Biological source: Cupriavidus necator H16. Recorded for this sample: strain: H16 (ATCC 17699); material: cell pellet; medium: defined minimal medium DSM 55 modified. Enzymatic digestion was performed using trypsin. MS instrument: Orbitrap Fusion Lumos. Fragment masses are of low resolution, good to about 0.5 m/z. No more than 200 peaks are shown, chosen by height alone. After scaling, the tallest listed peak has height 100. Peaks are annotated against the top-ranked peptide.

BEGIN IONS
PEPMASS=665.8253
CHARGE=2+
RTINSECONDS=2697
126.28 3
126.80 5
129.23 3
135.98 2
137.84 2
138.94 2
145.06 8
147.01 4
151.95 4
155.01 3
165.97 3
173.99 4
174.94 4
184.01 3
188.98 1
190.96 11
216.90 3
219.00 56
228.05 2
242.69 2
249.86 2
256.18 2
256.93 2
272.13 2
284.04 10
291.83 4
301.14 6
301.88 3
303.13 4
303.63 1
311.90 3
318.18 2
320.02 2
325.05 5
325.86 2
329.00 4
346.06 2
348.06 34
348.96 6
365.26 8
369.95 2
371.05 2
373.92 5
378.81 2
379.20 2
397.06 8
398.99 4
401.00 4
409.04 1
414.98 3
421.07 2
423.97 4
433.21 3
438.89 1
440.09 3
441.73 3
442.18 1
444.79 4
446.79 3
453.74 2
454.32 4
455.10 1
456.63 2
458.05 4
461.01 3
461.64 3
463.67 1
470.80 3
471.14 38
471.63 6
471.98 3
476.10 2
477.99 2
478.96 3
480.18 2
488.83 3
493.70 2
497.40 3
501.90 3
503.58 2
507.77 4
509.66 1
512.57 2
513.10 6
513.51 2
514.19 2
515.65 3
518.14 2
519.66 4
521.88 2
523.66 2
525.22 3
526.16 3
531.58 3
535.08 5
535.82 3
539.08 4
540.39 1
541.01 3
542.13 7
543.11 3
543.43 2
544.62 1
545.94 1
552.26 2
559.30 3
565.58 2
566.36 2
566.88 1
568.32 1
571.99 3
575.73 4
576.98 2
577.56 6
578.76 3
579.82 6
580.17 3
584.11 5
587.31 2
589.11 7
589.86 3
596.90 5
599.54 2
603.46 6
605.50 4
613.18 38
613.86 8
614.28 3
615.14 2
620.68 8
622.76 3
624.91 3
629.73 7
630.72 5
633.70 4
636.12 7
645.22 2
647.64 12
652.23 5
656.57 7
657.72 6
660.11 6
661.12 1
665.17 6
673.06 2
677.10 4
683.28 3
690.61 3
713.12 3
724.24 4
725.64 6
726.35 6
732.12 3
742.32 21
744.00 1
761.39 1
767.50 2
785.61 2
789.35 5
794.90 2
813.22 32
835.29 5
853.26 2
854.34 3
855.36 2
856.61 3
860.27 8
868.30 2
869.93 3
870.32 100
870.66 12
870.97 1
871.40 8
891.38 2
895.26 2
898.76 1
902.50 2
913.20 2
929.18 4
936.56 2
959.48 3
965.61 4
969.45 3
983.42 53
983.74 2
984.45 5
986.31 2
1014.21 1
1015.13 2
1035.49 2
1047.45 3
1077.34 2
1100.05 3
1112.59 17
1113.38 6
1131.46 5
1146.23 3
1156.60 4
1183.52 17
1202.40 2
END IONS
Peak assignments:
- 190.96: a2
- 219.00: b2
- 303.13: y2
- 348.06: b3
- 461.01: b4
- 471.14: y4
- 525.22: y5-NH3
- 542.13: y5
- 543.11: y5+i
- 589.11: b6
- 613.18: y6
- 724.24: y7-H2O
- 742.32: y7
- 813.22: y8
- 860.27: b9
- 870.32: y9
- 983.42: y10
- 1112.59: y11
- 1183.52: y12
Proposed peptides:
#1 M[Oxidation]AELGAEAAPAQR - very strong
Mods: oxidation on M1; Elemental formula: C54H91N17O20S; Precursor mass error: +1.0 ppm; Bonds covered: 10 of 12; From protein: Probable extra-cytoplasmic solute receptor (H16_A0198, Q0KF71); Residues: 287-299; Organism: Cupriavidus necator